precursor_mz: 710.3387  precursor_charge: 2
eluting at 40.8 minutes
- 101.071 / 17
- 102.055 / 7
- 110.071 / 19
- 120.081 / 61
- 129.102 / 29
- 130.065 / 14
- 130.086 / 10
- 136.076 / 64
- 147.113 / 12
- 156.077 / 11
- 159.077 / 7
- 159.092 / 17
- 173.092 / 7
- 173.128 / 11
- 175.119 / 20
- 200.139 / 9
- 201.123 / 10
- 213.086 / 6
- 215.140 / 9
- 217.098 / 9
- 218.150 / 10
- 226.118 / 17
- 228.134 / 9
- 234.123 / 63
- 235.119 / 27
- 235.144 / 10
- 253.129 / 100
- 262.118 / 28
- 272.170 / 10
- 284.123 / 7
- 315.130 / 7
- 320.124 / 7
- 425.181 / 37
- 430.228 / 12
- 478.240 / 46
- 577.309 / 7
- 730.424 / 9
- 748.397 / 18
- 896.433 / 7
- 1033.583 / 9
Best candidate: NFYVDGFVPQPH
P(correct): 0.99
Molecular formula: C68H90N16O18; Share of listed intensity explained: 64%; Protein: 2Fe-2S ferredoxin-type domain-containing protein (PCOR1329_LOCUS31363, A0ABN9SPH4); Protein positions: 182-193; Order taken from the database: N1-F2, V4-F7, P9-Q10
Annotated peaks:
  253.13 y2
  136.08 immonium Y
  234.12 a2
  120.08 immonium F
  478.24 y4
  425.18 b3
  262.12 b2
  235.12 y2-H2O
  110.07 immonium H
  101.07 immonium Q
  226.12 int PQ
  156.08 y1
  577.31 y5
  320.12 int DGF

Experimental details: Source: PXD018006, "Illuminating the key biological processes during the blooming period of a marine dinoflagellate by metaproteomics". Sample: Prorocentrum donghaiense. Recorded for this sample: material: cells (field phytoplankton); setting: coastal sea, dinoflagellate bloom area; extract: tryptic peptides, high-pH reversed-phase fraction. Proteolysis was carried out with trypsin. Instrument: Q Exactive HF (fragmentation by HCD).